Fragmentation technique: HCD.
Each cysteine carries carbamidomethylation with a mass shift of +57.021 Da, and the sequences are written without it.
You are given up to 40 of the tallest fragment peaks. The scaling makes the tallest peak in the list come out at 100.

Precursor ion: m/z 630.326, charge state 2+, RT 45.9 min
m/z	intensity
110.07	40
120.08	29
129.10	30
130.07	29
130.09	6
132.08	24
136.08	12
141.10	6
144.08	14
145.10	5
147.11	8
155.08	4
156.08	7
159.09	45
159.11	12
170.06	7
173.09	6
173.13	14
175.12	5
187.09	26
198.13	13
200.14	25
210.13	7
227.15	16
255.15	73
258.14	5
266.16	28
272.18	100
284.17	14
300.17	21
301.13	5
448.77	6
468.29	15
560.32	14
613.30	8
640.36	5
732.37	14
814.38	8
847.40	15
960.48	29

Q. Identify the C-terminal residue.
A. Lysine, i.e. K.

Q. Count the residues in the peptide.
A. 10 residues in total.

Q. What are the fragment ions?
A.
* 147.11 = y1
* 284.17 = y2
* 560.32 = y4
* 732.37 = y6
* 847.40 = y7
* 960.48 = y8
* 300.17 = b2
* 129.10 = y1-H2O
* 130.09 = y1-NH3
* 266.16 = y2-H2O
* 272.18 = a2
* 301.13 = int YH
* 110.07 = Imm-H
* 136.08 = Imm-Y
* 159.09 = Imm-W

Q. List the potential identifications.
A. WILDGDLYHK (confidence 99%)

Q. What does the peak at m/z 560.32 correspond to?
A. Identity of m/z 560.32: y4 - the last 4 residues (LYHK), charge 1+.

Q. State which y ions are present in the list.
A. y1, y2, y4, y6, y7 and y8.

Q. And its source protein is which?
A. Cytoplasmic dynein 1 light intermediate chain 1 (DYNC1LI1, Q9Y6G9), residues 120 to 129 (not unique: other genes encoding it, 1).